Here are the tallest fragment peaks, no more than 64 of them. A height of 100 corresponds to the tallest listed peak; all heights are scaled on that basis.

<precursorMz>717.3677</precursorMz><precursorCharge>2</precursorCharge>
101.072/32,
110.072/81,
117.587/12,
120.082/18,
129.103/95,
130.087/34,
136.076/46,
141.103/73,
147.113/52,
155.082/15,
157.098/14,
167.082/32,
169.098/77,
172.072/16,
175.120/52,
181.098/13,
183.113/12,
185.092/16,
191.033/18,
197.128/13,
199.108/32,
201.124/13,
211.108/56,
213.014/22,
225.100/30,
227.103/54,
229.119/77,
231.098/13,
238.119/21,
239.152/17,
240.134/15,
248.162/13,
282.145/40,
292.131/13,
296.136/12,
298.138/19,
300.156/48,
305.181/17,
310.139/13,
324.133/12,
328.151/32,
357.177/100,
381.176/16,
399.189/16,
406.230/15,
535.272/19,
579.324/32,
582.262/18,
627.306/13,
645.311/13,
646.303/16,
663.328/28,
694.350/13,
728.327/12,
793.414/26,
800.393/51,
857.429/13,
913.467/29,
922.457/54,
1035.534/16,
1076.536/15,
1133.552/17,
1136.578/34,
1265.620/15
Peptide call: APETIEVDFERK (near certain)
Modified residues: none; Molecular formula: C63H100N16O22; Calculated mass: 1432.7198 Da; Precursor error: +0.7 ppm; Intensity explained: 34%; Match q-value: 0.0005; Residues the ladder does not order: A1-P2, F9-R11
Peak annotations:
mz,ion
120.082,immonium F
129.103,y1-H2O
130.087,y1-NH3
141.103,a2
147.113,y1
169.098,b2
298.138,b3
310.139,int. PET-H2O
328.151,int. PET
381.176,b4-H2O
399.189,b4
579.324,y4
694.350,y5
793.414,y6
922.457,y7
1035.534,y8
1136.578,y9
1265.620,y10

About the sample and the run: Sample organism: Nitrospira moscoviensis. Sample details: strain: M-1; genome: NZ_CP011801.1; material: cells; medium: NOB mineral salts medium with nitrite; setting: membrane bioreactor, steady state; extract: membrane protein fraction (DDM solubilised). Protein cleavage by trypsin. Which instrument? Q Exactive.